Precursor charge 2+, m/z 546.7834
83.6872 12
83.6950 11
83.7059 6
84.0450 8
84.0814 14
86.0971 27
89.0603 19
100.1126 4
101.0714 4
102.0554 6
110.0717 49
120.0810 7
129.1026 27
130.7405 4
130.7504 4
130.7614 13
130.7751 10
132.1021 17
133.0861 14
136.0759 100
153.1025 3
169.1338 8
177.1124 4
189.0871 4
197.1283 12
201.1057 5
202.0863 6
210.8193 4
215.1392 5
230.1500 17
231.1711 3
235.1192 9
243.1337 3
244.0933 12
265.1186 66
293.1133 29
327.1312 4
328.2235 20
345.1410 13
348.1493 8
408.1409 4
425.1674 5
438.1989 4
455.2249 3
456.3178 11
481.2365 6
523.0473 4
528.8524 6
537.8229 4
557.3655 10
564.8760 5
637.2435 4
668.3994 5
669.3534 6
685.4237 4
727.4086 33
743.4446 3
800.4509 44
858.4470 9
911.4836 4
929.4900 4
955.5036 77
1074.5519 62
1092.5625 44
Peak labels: {"Imm-E-H2O": 84.0450, "Imm-K-NH3": 84.0814, "Imm-L/I": 86.0971, "Imm-Q": 101.0714, "Imm-E": 102.0554, "y1": 132.1021, "Imm-Y": 136.0759, "y2": 231.1711, "a2": 265.1186, "b2": 293.1133, "int. DQT-H2O": 327.1312, "y3": 328.2235, "int. DQT": 345.1410, "b3": 408.1409, "y4": 456.3178, "b8²⁺": 481.2365, "y5": 557.3655, "b5": 637.2435, "y6-NH3": 668.3994, "y6": 685.4237, "y7": 800.4509, "y8-H2O": 911.4836, "y8": 929.4900, "parent": 1092.5625}
Best hit: YEDQTKPVL
Certainty: 99%
Alternatives: -
Modified residues: none
Chemical formula: C49H77N11O17
Precursor mass error: +2.2 ppm
Explained intensity: 47%
Backbone bonds with an ion: 8 of 8
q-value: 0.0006
Protein: GTP:AMP phosphotransferase AK3, mitochondrial (AK3, Q9UIJ7)
Position in protein: 176-184
Organism: Homo sapiens
Precursor neutral mass: 1091.552 Da
Residues the ladder does not order: none

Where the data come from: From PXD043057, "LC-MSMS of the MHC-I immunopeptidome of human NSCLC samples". The sample is from Homo sapiens. Sample conditions: material: lung tumor tissue; clinical group: non-small cell lung carcinoma; extract: MHC class I immunoprecipitation (W6/32), eluted peptides. Proteolytic digestion was not part of the sample preparation. For these measurements the instrument was orbitrap.